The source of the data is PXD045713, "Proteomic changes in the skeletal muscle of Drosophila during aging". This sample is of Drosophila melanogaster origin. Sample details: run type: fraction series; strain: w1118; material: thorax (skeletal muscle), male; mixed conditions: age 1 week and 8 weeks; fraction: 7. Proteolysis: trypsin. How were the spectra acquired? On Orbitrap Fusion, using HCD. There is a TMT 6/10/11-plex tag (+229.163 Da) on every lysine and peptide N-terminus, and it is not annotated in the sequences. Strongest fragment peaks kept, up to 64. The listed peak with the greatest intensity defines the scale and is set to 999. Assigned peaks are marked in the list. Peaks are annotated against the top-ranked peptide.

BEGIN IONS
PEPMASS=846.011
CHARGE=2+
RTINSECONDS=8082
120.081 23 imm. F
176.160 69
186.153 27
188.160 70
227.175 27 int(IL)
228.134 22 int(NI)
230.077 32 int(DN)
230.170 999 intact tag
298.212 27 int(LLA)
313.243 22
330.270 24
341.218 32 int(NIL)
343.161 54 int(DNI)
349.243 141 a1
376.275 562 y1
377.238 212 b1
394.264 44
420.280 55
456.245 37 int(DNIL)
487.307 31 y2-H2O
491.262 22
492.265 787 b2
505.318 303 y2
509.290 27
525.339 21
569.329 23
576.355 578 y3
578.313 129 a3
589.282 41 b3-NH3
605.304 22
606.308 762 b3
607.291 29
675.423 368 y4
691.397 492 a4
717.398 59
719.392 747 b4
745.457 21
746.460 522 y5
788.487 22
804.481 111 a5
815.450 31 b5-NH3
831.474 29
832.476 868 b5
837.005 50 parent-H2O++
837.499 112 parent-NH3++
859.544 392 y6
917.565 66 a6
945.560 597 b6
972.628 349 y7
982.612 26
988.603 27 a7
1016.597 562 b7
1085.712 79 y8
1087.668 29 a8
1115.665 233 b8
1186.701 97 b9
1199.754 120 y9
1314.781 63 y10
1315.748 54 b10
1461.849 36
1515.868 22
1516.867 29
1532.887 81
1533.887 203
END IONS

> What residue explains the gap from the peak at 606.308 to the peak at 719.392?
gap=113.084; residue=leucine or isoleucine (L/I); residue mass=113.084

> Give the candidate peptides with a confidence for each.
- FDNILLAVAEK, 0.99

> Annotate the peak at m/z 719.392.
The m/z 719.392 peak is b4, meaning the first 4 residues (FDNI), charge 1+.